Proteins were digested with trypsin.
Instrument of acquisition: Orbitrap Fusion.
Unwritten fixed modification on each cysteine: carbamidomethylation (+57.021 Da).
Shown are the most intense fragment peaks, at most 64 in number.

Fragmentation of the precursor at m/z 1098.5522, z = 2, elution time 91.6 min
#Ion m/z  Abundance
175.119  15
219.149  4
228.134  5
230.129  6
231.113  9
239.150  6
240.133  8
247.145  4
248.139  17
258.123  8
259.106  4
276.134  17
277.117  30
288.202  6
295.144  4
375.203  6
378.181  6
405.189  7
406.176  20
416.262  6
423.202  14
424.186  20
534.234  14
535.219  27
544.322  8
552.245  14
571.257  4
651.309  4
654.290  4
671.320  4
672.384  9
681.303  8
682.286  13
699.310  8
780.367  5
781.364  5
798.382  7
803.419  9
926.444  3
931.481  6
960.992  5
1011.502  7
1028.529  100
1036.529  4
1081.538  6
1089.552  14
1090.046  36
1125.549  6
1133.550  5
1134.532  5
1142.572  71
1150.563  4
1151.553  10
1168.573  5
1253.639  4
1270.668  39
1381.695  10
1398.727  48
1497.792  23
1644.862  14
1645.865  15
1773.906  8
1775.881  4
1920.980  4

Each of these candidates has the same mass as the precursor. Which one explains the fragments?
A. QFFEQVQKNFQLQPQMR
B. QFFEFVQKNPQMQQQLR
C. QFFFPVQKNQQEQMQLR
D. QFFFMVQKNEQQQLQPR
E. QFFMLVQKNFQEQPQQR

Option: B; peptide: QFFEFVQKNPQMQQQLR. Matched ions (b and y): 9 for A, 24 for B, 9 for C, 7 for D and 7 for E.

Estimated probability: 0.99
Fragment ions:
y1 175.12
y2 288.20
y3 416.26
y4 544.32
y5 672.38
y6 803.42
y7 931.48
y8 1028.53
y9 1142.57
y10 1270.67
y11 1398.73
y12 1497.79
y13 1644.86
y14 1773.91
y15 1920.98
y15++ 960.99
b2 276.13
b3 423.20
b4 552.25
b5 699.31
b6 798.38
b7 926.44
b9 1168.57
b16++ 1011.50
y9-NH3 1125.55
y10-NH3 1253.64
y11-NH3 1381.70
b2-H2O 258.12
b2-NH3 259.11
b3-H2O 405.19
b3-NH3 406.18
b4-H2O 534.23
b4-NH3 535.22
b5-H2O 681.30
b5-NH3 682.29
b6-H2O 780.37
b8-H2O 1036.53
b9-H2O 1150.56
b9-NH3 1151.55
a2 248.14
a5 671.32
precursor-H2O++ 1089.55
precursor-NH3++ 1090.05
int. FV-CO 219.15
int. VQ 228.13
int. FV 247.15
int. FE 277.12
int. FF 295.14
int. FVQ 375.20
int. FFE 424.19
int. FFEF 571.26
b6-H2O isotope 781.36
y13 isotope 1645.87